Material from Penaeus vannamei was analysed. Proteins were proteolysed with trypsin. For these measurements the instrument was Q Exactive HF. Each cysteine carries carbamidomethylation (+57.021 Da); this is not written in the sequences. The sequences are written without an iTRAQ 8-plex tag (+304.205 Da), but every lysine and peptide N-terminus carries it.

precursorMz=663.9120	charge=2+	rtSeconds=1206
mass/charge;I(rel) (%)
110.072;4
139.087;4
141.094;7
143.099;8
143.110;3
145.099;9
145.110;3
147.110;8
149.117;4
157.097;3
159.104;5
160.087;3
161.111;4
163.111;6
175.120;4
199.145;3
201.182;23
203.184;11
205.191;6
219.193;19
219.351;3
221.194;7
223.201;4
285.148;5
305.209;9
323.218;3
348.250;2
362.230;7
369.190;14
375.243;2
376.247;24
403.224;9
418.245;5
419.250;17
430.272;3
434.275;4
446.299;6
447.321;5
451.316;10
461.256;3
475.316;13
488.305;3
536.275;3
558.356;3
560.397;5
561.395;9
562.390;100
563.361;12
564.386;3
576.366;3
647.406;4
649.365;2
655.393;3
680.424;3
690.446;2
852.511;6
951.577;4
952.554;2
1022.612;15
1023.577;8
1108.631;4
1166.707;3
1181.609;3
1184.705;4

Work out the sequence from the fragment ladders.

From precursor m/z 663.9120 and charge 2+, the neutral mass comes to 1325.809 Da.

Reading from the C-terminal end, the y series starts at water plus a proton (19.018):
y1 451.316: +432.298 = K(+304.21)
y3 680.424: +229.108 = a gap consistent with Q + T
y5 852.511: +172.087 = a gap consistent with A + T
y6 951.577: +99.066 = V
Interval from the last y ion to the full peptide (MH+): 375.24 = A with the terminal +304.21

b series, read from the N-terminus, starting from a proton (1.007):
b1 376.247: +375.240 = A with the terminal +304.21
b2 475.316: +99.069 = V
b3 576.366: +101.050 = T
b4 647.406: +71.040 = A
MH+ minus water minus the last b ion: 661.40 = a gap of unknown composition

What the steps support is AVTA[229.108 Da]K; they leave the rest open.

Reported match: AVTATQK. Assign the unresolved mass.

229.108 Da is TQ, whose residues add up to 229.106.
The whole peptide comes to 1325.813 Da, against 1325.809 measured.

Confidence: 0.95
Peaks accounted for:
451.316: y1
680.424: y3
852.511: y5
951.577: y6
376.247: b1
475.316: b2
576.366: b3
647.406: b4
418.245: y5-NH3^2
558.356: b3-H2O
348.250: a1
447.321: a2
655.393: precursor-NH3^2